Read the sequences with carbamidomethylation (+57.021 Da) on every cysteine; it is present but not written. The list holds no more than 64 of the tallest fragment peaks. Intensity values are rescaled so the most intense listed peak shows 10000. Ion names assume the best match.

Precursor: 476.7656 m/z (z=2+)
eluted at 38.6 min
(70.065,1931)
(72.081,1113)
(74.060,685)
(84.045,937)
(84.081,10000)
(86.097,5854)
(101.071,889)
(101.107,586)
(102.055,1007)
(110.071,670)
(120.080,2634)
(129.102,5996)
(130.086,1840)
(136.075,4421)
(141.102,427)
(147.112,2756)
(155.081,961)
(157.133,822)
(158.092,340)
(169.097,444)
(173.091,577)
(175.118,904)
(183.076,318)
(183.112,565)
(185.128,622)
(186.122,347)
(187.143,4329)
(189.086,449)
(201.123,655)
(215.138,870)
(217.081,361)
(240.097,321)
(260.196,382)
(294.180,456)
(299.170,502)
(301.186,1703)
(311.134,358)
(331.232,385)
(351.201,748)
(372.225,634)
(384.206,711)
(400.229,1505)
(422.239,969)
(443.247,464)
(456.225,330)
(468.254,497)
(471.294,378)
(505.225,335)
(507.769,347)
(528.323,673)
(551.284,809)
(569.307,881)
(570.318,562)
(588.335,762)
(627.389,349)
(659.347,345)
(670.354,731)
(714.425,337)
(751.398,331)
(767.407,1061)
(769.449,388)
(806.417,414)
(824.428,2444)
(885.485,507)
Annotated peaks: 70.065 = immonium P | 74.060 = immonium T | 84.081 = immonium K-NH3 | 101.107 = a1 | 120.080 = immonium F | 129.102 = y1-H2O | 130.086 = y1-NH3 | 147.112 = y1 | 169.097 = b2-NH3 | 186.122 = b2 | 294.180 = y2 | 351.201 = y3 | 384.206 = y7 2+ | 422.239 = y4 | 468.254 = precursor-NH3 2+ | 569.307 = y5 | 659.347 = b7 | 670.354 = y6 | 767.407 = y7 | 806.417 = b8 | 824.428 = y8
Shortlist:
* KGPTFAGFK - 99%
Chemical formula: C46H69N11O11
Intensity explained: 48%
Backbone bonds with an ion: 8 of 8
Residues the ladder does not order: none
Apparently also in the isolation window: TLLSEGNSVKPQR (3+), giving 175.118 = y1 | 215.138 = b2 | 400.229 = y3 | 528.323 = y4 | 627.389 = y5 | 714.425 = y6 | 885.485 = y8

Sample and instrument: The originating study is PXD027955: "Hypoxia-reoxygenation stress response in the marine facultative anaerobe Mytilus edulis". The analysed material came from Mytilus edulis. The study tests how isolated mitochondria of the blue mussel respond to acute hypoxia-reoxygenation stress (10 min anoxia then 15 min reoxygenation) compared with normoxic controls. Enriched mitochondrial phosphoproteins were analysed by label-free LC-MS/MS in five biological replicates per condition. Conditions of this sample: material: digestive gland mitochondria; extract: phosphoprotein enrichment; treatment: hypoxia-reoxygenation (10 min anoxia, 15 min reoxygenation). Proteolysis was carried out with trypsin. Data were collected on Q Exactive.